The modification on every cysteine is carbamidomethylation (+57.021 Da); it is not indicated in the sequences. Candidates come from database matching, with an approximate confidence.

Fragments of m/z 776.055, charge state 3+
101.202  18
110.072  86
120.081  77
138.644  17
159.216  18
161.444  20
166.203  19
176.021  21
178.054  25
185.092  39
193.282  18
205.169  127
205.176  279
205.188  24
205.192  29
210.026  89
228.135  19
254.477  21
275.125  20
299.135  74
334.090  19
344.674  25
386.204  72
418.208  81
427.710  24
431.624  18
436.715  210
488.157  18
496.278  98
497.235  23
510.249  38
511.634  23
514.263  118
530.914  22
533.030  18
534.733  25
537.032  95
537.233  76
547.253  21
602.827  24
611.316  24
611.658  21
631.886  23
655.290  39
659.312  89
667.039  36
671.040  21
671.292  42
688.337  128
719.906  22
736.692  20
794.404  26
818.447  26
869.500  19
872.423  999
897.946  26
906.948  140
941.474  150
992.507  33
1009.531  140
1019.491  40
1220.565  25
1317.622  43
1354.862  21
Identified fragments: y6 (688.337), y6++ (344.674), y8 +PS (872.423), y8++ (436.715), y9 +F (1019.491), y9++ (510.249), y11 +SN (1220.565), y12 +P (1317.622), y12++ (659.312), y17++ (906.948), b4 (386.204), b5 +Q (514.263), b6 +P (611.316), b10 (1009.531), y8-H2O++ (427.710), y17-H2O++ (897.946), b5-NH3 (497.235), b10-NH3 (992.507), internal PS (185.092), internal IN (228.135), internal PSN (299.135), internal PPSLT (496.278), imm. F (120.081)
Proposed peptide: TGINQPPSLTPSNFPSPNQSSR, good
Modified residues: none
Chemical formula: C99H156N30O35
Intensity explained: 59%
Bonds covered: 8 of 21
Protein match: Mastermind-like protein 2 (MAML2, Q8IZL2)
Observed mass: 2325.143 Da

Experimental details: The sample analysed here came from Homo sapiens. Proteolytic enzyme: trypsin. Fragmentation used: HCD.